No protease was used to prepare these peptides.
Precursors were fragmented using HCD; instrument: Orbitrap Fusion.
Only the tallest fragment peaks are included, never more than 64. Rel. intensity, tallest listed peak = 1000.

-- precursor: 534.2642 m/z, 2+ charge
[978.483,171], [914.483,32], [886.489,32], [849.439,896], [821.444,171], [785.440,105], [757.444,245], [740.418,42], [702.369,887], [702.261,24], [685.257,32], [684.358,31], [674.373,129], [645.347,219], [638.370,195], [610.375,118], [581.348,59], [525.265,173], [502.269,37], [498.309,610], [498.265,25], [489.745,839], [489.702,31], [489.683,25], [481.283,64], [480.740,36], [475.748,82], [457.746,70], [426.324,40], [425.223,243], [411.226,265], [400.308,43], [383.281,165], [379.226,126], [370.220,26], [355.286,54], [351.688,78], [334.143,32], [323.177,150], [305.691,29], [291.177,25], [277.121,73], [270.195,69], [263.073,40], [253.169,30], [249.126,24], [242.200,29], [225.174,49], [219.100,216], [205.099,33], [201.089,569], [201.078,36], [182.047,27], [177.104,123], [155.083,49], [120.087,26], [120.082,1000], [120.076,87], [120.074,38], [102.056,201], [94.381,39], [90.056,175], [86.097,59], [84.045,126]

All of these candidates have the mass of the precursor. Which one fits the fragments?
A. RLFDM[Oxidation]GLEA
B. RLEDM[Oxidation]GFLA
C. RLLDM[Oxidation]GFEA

Choose C, RLLDM[Oxidation]GFEA.

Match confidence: high, 99%
Peak assignments:
immonium E-H2O 84.045
immonium L/I 86.097
y1 90.056
immonium E 102.056
immonium F 120.082
internal GF-CO 177.104
y2-H2O 201.089
internal GF 205.099
y2 219.100
a2 242.200
internal FE-CO 249.126
b2-NH3 253.169
internal DM[Oxidation] 263.073
b2 270.195
internal FE 277.121
b5++ 323.177
internal GFE 334.143
b6++ 351.688
a3 355.286
b3 383.281
b7++ 425.223
b8-H2O++ 480.740
b4-NH3 481.283
b8++ 489.745
b4 498.309
precursor-CH4SO++ 502.269
precursor-H2O++ 525.265
b5-CH4SO 581.348
b6-CH4SO 638.370
b5 645.347
a6 674.373
b6-H2O 684.358
y6 685.257
b6 702.369
b7-CH4SO 785.440
a7 821.444
b7 849.439
b8-CH4SO 914.483
b8 978.483